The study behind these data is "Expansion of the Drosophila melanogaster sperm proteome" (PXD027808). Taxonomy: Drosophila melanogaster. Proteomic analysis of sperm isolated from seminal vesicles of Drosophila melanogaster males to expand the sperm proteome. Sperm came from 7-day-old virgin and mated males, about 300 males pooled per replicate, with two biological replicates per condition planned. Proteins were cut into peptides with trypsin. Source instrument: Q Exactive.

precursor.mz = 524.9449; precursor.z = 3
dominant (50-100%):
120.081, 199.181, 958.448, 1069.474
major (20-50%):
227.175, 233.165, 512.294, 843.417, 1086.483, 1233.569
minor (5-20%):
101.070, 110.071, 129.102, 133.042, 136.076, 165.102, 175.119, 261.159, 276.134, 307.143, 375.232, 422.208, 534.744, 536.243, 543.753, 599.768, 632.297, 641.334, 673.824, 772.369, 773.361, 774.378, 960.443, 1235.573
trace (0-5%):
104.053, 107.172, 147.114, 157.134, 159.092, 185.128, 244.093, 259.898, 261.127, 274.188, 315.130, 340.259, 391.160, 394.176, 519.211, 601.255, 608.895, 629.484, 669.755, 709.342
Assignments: y1 +R at 175.119, y2 +V at 274.188, y3 +T at 375.232, y4 +H at 512.294, y5 +E at 641.334, y6 +M at 772.369, y7 +A at 843.417, y7 2+ at 422.208, y8 +D at 958.448, y9 +Q at 1086.483, y9 2+ at 543.753, y10 +F at 1233.569, y11 2+ +L at 673.824, b2 +LI at 227.175, b3 +L at 340.259, y9-NH3 at 1069.474, y9-H2O 2+ at 534.744, a2 at 199.181, int(LF-CO) at 233.165, int(QD) at 244.093, int(LF) at 261.159, int(FQ) at 276.134, int(QDA) at 315.130, int(FQD) at 391.160, imm(Q) at 101.070, imm(M) at 104.053, imm(H) at 110.071, imm(F) at 120.081
Suggested sequence: LILFQDAMEHTVR (99%)
Monoisotopic mass: 1571.8130 Da; Mass error: -0.1 ppm; Matched intensity: 82%; Backbone bonds with an ion: 11 of 12; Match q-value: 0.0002; Source protein: Dynein heavy chain at 16F (Dhc16F, Q9VWZ3); Taxon: Drosophila melanogaster; Measured neutral mass: 1571.813 Da; Stretches of unproven order: none